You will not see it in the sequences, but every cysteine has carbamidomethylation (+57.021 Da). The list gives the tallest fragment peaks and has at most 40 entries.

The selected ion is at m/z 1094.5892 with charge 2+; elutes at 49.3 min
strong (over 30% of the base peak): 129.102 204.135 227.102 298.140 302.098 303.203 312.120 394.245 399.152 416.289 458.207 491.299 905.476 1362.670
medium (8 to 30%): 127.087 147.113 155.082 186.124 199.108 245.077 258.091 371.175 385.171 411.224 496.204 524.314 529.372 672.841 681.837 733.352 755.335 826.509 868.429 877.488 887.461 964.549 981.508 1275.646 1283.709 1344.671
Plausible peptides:
1) DEGPPPAKLPCLSPEALLVGK - 0.99
PTMs: only the fixed ones | Chemical formula: C98H162N24O30S | Calculated monoisotopic mass: 2187.1609 Da | Error: +1.3 ppm | Neutral mass: 2187.164 Da | Order not shown by the fragments: D1-E2, P6-L9, P10-L12, P14-A16
Interpreted peaks: 147.11 y1+, 204.14 y2+, 303.20 y3+, 416.29 y4+, 529.37 y5+, 826.51 y8+, 1283.71 y12+, 245.08 b2+, 302.10 b3+, 399.15 b4+, 496.20 b5+, 905.48 b9+, 1275.65 b12+, 1362.67 b13+, 681.84 b13++, 129.10 y1-H2O+, 186.12 y2-H2O+, 887.46 b9-H2O+, 1344.67 b13-H2O+, 672.84 b13-H2O++, 127.09 int. GP-CO, 155.08 int. GP, 199.11 int. PE-CO, 227.10 int. PE, 258.09 int. PC, 298.14 int. PEA, 371.18 int. LPC, 385.17 int. SPEA, 394.25 int. PPAK, 411.22 int. PEAL, 458.21 int. PCLS, 491.30 int. PPPAK

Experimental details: Experimental condition: run type: standard. The fragmentation method was HCD. These are synthetic peptides, not a digest.